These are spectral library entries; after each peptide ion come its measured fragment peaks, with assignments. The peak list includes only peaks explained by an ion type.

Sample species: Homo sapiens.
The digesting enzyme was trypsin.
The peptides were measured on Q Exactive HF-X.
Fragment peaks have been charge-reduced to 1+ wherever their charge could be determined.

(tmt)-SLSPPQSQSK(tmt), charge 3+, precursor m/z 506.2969
mass 101.071 intensity 41 assignment Imm-Q
mass 195.113 intensity 40 assignment int PP
mass 198.087 intensity 25 assignment int QS-H2O
mass 216.098 intensity 30 assignment int QS
mass 226.119 intensity 58 assignment int PQ
mass 230.170 intensity 296 assignment intact tag
mass 289.208 intensity 25 assignment a1
mass 317.202 intensity 130 assignment b1
mass 323.172 intensity 65 assignment int PPQ
mass 376.276 intensity 164 assignment y1
mass 402.292 intensity 61 assignment a2
mass 430.287 intensity 231 assignment b2
mass 463.308 intensity 333 assignment y2
mass 489.324 intensity 119 assignment a3
mass 499.309 intensity 514 assignment b3-H2O
mass 517.319 intensity 999 assignment b3
mass 573.357 intensity 36 assignment y3-H2O
mass 574.340 intensity 64 assignment y3-NH3
mass 586.377 intensity 27 assignment a4
mass 591.368 intensity 76 assignment y3
mass 596.361 intensity 26 assignment b4-H2O
mass 614.372 intensity 66 assignment b4
mass 660.386 intensity 38 assignment y4-H2O
mass 678.399 intensity 202 assignment y4
mass 789.431 intensity 56 assignment y5-NH3
Confidence: very strong, 99%

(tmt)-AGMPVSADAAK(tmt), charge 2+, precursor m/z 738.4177
mass 230.170 intensity 999 assignment intact tag
mass 273.212 intensity 130 assignment a1
mass 301.207 intensity 234 assignment b1
mass 358.228 intensity 535 assignment b2
mass 376.276 intensity 440 assignment y1
mass 447.313 intensity 132 assignment y2
mass 461.274 intensity 475 assignment a3
mass 489.269 intensity 598 assignment b3
mass 518.350 intensity 672 assignment y3
mass 633.378 intensity 160 assignment y4
mass 685.392 intensity 66 assignment b5
mass 704.415 intensity 67 assignment y5
mass 773.428 intensity 70 assignment y6-H2O
mass 791.446 intensity 122 assignment y6
mass 958.489 intensity 103 assignment b8
mass 987.568 intensity 191 assignment y8
mass 1029.524 intensity 73 assignment b9
mass 1175.628 intensity 109 assignment y10
Confidence: very strong, 99%

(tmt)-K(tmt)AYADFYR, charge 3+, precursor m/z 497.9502
mass 120.081 intensity 138 assignment Imm-F
mass 136.076 intensity 321 assignment Imm-Y
mass 158.092 intensity 94 assignment y1-NH3
mass 175.119 intensity 327 assignment y1
mass 230.170 intensity 292 assignment intact tag
mass 321.156 intensity 72 assignment y2-NH3
mass 485.251 intensity 333 assignment y3
mass 559.433 intensity 115 assignment a1
mass 587.428 intensity 77 assignment b1
mass 630.470 intensity 69 assignment a2
mass 658.465 intensity 65 assignment b2
mass 671.315 intensity 45 assignment y5
mass 821.528 intensity 92 assignment b3
mass 892.566 intensity 45 assignment b4
mass 905.415 intensity 77 assignment y7
mass 1007.592 intensity 999 assignment b5
mass 1126.666 intensity 68 assignment a6
mass 1154.661 intensity 110 assignment b6
mass 1491.836 intensity 567 assignment precursor
Confidence: very strong, 99%

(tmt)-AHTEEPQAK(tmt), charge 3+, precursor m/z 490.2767
mass 102.055 intensity 127 assignment Imm-E
mass 110.071 intensity 371 assignment Imm-H
mass 198.124 intensity 83 assignment int PQ-CO
mass 219.637 intensity 254 assignment b2++
mass 226.119 intensity 213 assignment int PQ
mass 230.170 intensity 473 assignment intact tag
mass 301.207 intensity 292 assignment b1
mass 376.275 intensity 612 assignment y1
mass 410.271 intensity 124 assignment a2
mass 438.266 intensity 573 assignment b2
mass 447.313 intensity 999 assignment y2
mass 511.319 intensity 137 assignment a3
mass 521.303 intensity 560 assignment b3-H2O
mass 539.314 intensity 436 assignment b3
mass 557.361 intensity 171 assignment y3-H2O
mass 558.345 intensity 375 assignment y3-NH3
mass 575.371 intensity 426 assignment y3
mass 640.361 intensity 207 assignment a4
mass 650.346 intensity 322 assignment b4-H2O
mass 655.397 intensity 206 assignment y4-NH3
mass 668.356 intensity 621 assignment b4
mass 672.424 intensity 644 assignment y4
mass 769.404 intensity 187 assignment a5
mass 779.388 intensity 183 assignment b5-H2O
mass 797.399 intensity 391 assignment b5
Confidence: very strong, 99%